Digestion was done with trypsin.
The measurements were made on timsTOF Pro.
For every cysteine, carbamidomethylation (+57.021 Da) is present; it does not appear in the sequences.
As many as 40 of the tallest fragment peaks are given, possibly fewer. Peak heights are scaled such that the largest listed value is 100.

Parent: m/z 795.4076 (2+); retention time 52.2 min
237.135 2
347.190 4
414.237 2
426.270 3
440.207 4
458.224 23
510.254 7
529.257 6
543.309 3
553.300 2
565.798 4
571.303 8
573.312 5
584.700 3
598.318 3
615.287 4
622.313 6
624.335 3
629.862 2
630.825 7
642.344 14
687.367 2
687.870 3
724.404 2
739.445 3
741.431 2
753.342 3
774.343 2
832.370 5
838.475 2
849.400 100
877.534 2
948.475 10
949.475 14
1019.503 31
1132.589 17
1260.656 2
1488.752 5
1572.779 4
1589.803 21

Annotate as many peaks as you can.
615.287 (y5) | 849.400 (y7) | 948.475 (y8) | 1019.503 (y9) | 510.254 (y9²⁺) | 1132.589 (y10) | 1260.656 (y11) | 630.825 (y11²⁺) | 687.367 (y12²⁺) | 1488.752 (y13) | 458.224 (b4) | 571.303 (b5) | 642.344 (b6) | 838.475 (b8) | 598.318 (b11²⁺) | 832.370 (y7-NH3) | 622.313 (y11-NH3²⁺) | 440.207 (b4-H2O) | 553.300 (b5-H2O) | 624.335 (b6-H2O) | 543.309 (a5) | 1589.803 (precursor) | 426.270 (int(IQIA)) | 687.870 (y12²⁺ iso1)

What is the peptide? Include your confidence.
TDIQIAVPHGYYGR
Confidence: 99%
Lower-ranked matches: none